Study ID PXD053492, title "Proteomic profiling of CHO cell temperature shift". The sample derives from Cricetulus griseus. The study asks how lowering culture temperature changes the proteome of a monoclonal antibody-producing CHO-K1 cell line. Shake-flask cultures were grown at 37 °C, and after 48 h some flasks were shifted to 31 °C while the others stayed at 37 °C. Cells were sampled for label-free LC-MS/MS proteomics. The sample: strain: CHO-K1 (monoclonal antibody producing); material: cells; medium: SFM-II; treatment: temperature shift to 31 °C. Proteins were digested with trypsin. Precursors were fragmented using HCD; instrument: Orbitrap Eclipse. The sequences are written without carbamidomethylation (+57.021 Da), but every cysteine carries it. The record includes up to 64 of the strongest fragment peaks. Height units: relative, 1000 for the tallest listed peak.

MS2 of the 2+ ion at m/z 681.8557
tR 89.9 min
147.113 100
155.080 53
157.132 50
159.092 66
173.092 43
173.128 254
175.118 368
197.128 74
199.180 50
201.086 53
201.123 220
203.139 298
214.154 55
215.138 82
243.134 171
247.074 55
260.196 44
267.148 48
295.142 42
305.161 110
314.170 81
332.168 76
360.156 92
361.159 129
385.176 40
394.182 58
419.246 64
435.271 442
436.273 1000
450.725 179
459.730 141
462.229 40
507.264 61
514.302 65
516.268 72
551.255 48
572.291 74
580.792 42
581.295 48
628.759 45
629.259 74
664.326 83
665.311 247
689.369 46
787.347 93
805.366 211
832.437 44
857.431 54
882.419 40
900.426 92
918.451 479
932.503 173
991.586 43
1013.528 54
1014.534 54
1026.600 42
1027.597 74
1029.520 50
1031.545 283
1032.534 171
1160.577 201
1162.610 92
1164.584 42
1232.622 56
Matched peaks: y2 (203.139); b9 (805.366); b10 (918.451); b10++ (459.730); b11 (1031.545); b11++ (516.268); b12 (1160.577); b12++ (580.792); y3-H2O (314.170); b9-H2O++ (394.182); b10-H2O++ (450.725); b11-H2O (1013.528); b11-H2O++ (507.264); b12++ isotope (581.295); b11-H2O isotope (1014.534)
Match: KDGSASGTTLLEAL, probability 70%
Neutral mass: 1361.697 Da